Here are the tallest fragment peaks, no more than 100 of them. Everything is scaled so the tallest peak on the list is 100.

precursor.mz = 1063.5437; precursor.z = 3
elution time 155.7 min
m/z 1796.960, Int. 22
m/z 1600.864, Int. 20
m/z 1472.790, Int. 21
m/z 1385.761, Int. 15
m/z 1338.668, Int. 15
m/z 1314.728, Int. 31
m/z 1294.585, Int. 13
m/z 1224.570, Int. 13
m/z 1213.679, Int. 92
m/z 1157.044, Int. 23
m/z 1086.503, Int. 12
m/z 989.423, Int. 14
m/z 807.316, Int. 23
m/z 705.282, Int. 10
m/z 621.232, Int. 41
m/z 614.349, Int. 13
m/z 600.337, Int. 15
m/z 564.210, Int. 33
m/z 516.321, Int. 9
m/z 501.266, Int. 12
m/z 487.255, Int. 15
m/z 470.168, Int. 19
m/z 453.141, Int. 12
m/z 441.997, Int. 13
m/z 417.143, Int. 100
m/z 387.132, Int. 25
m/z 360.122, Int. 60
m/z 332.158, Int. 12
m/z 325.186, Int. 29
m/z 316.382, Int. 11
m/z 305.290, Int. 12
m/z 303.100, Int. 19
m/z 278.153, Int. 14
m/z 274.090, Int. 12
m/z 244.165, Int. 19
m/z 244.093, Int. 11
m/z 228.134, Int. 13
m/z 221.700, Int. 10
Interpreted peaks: LN internal at 228.13 | EGG internal at 244.09 | y2 at 244.17 | b2 at 303.10 | LNP internal at 325.19 | b3 at 360.12 | b4 at 417.14 | PFIE internal at 487.26 | y4 at 501.27 | b5 at 564.21 | PFIEI internal at 600.34 | y5 at 614.35 | b6 at 621.23 | b7 at 807.32 | b9-H2O at 989.42 | y10 at 1213.68 | y11 at 1314.73 | y12 at 1385.76 | y13 at 1472.79 | y14 at 1600.86 | y16 at 1796.96
Putative IDs: {"[+42.0106]-MEGGFGWSLASLNPVQSATPFIEIIEQPK": "90%"}
Mods: acetylation on the N-terminus
Monoisotopic mass: 3187.5900 Da
Bonds covered: 15 of 28
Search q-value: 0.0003
Observed mass: 3187.609 Da
Order not shown by the fragments: M1-E2, S8-N13, P14-V15, P20-I24, E26-Q27, P28-K29

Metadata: The biological material was derived from Sparus aurata. Experimental condition: material: skin mucus; treatment: hypoxia. The proteins underwent trypsin digestion. Data acquired on Q Exactive.